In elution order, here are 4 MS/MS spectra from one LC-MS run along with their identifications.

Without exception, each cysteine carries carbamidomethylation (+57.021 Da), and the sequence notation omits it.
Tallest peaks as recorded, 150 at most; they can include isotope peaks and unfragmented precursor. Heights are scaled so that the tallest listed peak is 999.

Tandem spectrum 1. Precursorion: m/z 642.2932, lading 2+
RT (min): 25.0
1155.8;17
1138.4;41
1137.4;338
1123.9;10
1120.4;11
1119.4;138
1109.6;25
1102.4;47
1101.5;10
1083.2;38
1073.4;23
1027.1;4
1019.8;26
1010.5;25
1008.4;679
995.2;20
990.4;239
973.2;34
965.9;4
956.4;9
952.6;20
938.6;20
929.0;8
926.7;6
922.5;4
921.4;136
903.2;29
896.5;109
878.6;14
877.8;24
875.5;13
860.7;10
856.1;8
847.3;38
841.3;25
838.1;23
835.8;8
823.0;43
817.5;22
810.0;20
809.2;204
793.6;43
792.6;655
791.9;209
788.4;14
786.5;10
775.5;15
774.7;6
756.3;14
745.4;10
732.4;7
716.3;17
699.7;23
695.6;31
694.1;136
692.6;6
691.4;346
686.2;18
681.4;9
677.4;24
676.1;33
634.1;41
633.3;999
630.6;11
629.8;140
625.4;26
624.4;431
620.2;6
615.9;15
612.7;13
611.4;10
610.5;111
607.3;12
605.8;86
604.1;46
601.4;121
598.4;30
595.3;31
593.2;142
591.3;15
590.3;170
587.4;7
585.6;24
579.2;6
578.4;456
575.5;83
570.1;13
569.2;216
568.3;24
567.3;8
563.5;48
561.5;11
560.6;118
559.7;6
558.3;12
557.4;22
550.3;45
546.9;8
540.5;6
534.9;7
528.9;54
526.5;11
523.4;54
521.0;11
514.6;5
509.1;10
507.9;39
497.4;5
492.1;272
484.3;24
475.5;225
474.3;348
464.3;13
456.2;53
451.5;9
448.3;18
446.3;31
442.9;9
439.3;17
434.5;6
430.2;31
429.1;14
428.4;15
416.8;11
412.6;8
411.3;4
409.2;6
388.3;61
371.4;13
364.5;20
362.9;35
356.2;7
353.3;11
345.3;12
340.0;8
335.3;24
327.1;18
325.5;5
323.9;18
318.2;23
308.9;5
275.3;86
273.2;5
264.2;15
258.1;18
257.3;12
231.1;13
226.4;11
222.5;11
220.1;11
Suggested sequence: GAM[Oxidation]SETTDSIQK (confident, 99%)
PTMs: oxidation on M3
Calculated mass: 1282.5711 Da
Explained intensity: 59%
Protein's organism: Nephila pilipes
Observed mass: 1282.572 Da
Assigned peaks:
275.3: y2
388.3: y3
590.3: y5
691.4: y6
792.6: y7
921.4: y8
1008.4: y9
578.4: y10^2+
492.1: b5
593.2: b6
694.1: b7
809.2: b8
896.5: b9
1137.4: b11
990.4: y9-18
474.3: b5-18
1119.4: b11-18
633.3: precursor-18^2+
591.3: y5 isotope
692.6: y6 isotope
793.6: y7 isotope
922.5: y8 isotope
1138.4: b11 isotope

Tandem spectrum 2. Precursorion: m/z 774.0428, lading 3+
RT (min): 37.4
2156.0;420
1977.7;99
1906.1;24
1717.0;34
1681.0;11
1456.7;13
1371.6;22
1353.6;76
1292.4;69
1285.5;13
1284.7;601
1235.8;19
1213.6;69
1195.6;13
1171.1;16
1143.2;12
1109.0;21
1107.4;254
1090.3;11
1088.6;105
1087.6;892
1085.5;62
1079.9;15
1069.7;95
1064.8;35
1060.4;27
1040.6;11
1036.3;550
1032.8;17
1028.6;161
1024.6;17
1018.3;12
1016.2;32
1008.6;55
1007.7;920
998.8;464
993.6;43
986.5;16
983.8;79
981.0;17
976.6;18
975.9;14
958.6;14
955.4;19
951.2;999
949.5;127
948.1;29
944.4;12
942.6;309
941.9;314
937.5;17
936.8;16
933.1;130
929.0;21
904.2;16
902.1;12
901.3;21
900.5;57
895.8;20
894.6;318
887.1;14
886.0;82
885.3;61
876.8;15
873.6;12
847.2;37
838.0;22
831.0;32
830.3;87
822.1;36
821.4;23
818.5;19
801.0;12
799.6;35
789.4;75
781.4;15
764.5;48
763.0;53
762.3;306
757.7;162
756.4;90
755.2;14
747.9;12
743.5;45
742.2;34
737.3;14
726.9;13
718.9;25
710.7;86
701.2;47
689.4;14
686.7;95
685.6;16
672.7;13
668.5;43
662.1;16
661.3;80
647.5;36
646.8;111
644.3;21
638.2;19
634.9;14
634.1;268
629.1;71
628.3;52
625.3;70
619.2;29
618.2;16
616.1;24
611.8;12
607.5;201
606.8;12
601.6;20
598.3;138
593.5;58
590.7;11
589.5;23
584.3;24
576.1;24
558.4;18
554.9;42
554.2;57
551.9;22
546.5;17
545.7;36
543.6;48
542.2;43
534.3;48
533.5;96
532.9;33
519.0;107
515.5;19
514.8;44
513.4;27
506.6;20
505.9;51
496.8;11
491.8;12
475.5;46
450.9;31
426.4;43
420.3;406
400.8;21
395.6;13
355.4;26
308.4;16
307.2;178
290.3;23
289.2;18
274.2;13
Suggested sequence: RVVASDGGGTQGQASCQQILCK (confident, 99%)
PTMs: only the fixed ones
Calculated mass: 2319.1060 Da
Explained intensity: 62%
Protein's organism: Nephila pilipes
Observed mass: 2319.107 Da
Assigned peaks:
307.2: y2
420.3: y3
533.5: y4
661.3: y5
789.4: y6
949.5: y7
475.5: y7^2+
519.0: y8^2+
1107.4: y9
646.8: y11^2+
710.7: y12^2+
847.2: y16^2+
948.1: y18^2+
355.4: b3
426.4: b4
513.4: b5
628.3: b6
799.6: b9
900.5: b10
450.9: b10^2+
1028.6: b11
514.8: b11^2+
1085.5: b12
1213.6: b13
607.5: b13^2+
1284.7: b14
1371.6: b15
686.7: b15^2+
830.3: b17^2+
894.6: b18^2+
951.2: b19^2+
1007.7: b20^2+
1087.6: b21^2+
838.0: y16-18^2+
668.5: b7-17
505.9: b11-18^2+
598.3: b13-18^2+
634.1: b14-18^2+
757.7: b16-18^2+
941.9: b19-18^2+
2156.0: b21-18
662.1: y5 isotope
901.3: b10 isotope
1285.5: b14 isotope

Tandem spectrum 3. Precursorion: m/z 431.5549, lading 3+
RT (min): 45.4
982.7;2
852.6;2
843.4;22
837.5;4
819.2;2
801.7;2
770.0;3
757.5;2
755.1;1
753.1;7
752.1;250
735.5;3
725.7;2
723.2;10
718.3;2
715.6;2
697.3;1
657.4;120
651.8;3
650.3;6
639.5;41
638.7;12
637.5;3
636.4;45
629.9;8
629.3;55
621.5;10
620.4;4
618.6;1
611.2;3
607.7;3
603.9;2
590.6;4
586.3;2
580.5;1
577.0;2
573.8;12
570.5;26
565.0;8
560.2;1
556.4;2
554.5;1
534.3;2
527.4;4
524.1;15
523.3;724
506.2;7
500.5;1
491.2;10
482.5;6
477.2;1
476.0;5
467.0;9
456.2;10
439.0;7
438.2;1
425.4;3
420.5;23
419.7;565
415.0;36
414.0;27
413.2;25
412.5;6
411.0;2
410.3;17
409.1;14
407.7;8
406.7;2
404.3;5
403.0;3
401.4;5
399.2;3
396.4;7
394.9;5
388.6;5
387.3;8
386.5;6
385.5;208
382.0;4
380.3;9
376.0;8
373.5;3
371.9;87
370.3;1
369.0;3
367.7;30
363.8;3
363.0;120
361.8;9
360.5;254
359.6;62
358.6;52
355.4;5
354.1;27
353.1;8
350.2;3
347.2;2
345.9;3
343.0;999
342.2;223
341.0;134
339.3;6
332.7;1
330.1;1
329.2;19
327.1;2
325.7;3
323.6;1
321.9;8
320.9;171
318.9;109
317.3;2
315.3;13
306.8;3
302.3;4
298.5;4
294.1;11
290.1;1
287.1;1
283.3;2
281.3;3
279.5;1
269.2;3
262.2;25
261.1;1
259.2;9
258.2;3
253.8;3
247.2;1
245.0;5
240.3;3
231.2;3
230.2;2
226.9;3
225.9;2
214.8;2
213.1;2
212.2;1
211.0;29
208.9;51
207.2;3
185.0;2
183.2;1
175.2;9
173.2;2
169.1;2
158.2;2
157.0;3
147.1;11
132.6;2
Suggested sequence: QTLINSINDM[Oxidation]K (confident, 99%)
PTMs: oxidation on M10
Calculated mass: 1291.6442 Da
Explained intensity: 37%
Protein's organism: Nephila pilipes
Observed mass: 1291.643 Da
Assigned peaks:
523.3: y4
262.2: y4^2+
636.4: y5
318.9: y5^2+
419.7: y7^2+
570.5: b5
657.4: b6
385.5: b7^2+
639.5: b6-18
524.1: y4 isotope
637.5: y5 isotope

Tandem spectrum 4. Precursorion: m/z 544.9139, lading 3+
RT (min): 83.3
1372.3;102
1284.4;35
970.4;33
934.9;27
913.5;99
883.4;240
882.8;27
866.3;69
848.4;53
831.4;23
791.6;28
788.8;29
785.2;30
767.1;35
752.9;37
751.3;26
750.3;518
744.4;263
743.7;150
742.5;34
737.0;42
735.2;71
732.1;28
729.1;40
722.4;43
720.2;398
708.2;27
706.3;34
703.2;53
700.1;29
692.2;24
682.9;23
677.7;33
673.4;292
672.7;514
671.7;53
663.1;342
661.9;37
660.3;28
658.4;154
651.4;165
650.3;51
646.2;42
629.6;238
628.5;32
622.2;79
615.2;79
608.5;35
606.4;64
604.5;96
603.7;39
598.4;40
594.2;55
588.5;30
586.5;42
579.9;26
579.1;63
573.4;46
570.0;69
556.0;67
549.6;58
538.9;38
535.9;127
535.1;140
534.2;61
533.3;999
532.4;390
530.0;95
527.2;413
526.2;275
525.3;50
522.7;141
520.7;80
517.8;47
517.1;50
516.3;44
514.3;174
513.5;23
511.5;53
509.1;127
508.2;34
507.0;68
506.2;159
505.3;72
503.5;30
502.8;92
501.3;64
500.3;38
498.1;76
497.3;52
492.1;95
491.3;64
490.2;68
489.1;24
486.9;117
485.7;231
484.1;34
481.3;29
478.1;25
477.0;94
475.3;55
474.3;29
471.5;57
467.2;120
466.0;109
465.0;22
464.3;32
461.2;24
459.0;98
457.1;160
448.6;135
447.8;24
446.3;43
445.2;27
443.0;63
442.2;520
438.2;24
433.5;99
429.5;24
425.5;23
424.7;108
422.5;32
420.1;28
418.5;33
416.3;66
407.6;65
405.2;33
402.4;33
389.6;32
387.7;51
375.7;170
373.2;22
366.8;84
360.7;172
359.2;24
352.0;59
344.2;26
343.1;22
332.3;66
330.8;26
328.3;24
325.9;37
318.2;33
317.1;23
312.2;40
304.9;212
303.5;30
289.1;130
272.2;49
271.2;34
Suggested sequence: KCQSFVYGGCQGNK (confident, 99%)
PTMs: only the fixed ones
Calculated mass: 1631.7184 Da
Explained intensity: 32%
Observed mass: 1631.720 Da
Assigned peaks:
318.2: y3
446.3: y4
663.1: y6
720.2: y7
360.7: y7^2+
883.4: y8
442.2: y8^2+
492.1: y9^2+
672.7: y12^2+
289.1: b2
651.4: b5
750.3: b6
375.7: b6^2+
913.5: b7
457.1: b7^2+
970.4: b8
485.7: b8^2+
514.3: b9^2+
658.4: b11^2+
743.7: b13^2+ or y13-18^2+
751.3: b6 isotope

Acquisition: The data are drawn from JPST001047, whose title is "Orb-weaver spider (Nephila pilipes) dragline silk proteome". The sample was taken from Nephila pilipes. Proteins were cut into peptides with trypsin. Note that the instrument was LTQ Orbitrap. The fragment scans are low resolution (about ±0.5 m/z).